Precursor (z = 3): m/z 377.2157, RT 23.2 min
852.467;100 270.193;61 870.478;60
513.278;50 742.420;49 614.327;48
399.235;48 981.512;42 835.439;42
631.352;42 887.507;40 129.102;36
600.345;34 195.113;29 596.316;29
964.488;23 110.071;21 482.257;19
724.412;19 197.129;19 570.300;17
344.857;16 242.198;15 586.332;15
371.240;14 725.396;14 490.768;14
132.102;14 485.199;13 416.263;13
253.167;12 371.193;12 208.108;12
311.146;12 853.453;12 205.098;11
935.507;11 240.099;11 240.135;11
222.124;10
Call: RLENTKQQL
Confidence: near certain, 99%
Modifications: none | Molecular formula: C47H84N16O16 | Calculated mass: 1128.6251 Da | Precursor error: +0.1 ppm | Backbone bonds with an ion: 7 of 8 | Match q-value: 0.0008 | Species: Homo sapiens
Marked peaks:
mz,ion
132.102,y1
242.198,a2
253.167,b2-NH3
270.193,b2
371.193,y3-NH3
371.240,a3
399.235,b3
490.768,b8-H2O++
513.278,b4
586.332,a5
596.316,b5-H2O
614.327,b5
724.412,b6-H2O
725.396,b6-NH3
742.420,b6
852.467,b7-H2O
853.453,b7-NH3
870.478,b7
981.512,b8-NH3

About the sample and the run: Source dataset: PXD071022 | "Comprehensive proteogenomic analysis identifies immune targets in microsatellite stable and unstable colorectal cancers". The sample comes from Homo sapiens. Sample details: material: primary tumor tissue (colon); clinical group: mucinous adenocarcinoma; extract: HLA class I peptides (W6/32 immunoprecipitation). The peptides were not produced by a protease digestion step. Instrument: Orbitrap Ascend.